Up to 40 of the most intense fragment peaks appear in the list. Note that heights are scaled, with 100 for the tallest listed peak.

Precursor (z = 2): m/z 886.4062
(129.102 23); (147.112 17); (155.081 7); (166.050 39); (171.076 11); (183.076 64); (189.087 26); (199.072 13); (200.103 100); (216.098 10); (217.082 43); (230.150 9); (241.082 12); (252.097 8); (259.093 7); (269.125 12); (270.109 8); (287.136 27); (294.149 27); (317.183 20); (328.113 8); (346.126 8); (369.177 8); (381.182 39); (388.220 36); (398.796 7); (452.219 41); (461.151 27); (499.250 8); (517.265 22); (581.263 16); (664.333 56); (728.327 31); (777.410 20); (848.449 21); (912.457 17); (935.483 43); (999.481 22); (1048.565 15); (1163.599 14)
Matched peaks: y1 at 147.112, y2 at 294.149, y3 at 381.182, y4 at 452.219, y5 at 581.263, y6 at 728.327, y8 at 912.457, y9 at 999.481, b2 at 200.103, b3 at 287.136, y1-18 at 129.102, y2-64 at 230.150, y3-64 at 317.183, y4-64 at 388.220, y5-64 at 517.265, y6-64 at 664.333, y8-64 at 848.449, y9-64 at 935.483, y10-64 at 1048.565, y11-64 at 1163.599, b2-17 at 183.076, b3-18 at 269.125, b3-17 at 270.109, internal SE-28 at 189.087, internal SE-18 at 199.072, internal QS at 216.098, internal SE at 217.082, internal EE-18 at 241.082, internal EE at 259.093, internal SEE-18 at 328.113, internal SEE at 346.126, internal SEED at 461.151
Putative peptide: AQSEEDLSALFEASM(ox)K, 0.99
Modified residues: oxidation on M15
Formula: C74H118N18O30S
Monoisotopic mass: 1770.7982 Da
Intensity explained: 88%
Bond coverage: 10 of 15
Protein: Hydroxyacid-oxoacid transhydrogenase, mitochondrial (Adhfe1, Q8R0N6)
Location: 448-463
Protein's organism: Mus musculus
Neutral mass: 1770.798 Da
Order not shown by the fragments: A1-Q2, E4-L7, A9-L10

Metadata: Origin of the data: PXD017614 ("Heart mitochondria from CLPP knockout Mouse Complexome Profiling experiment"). This sample is of Mus musculus origin. The sample: material: heart mitochondria; extract: digitonin, BN-PAGE gel slices. Proteolysis was carried out with trypsin. Mass spectrometer: Q Exactive. Fragment m/z values are singly charged equivalents where a charge could be assigned, and as recorded otherwise.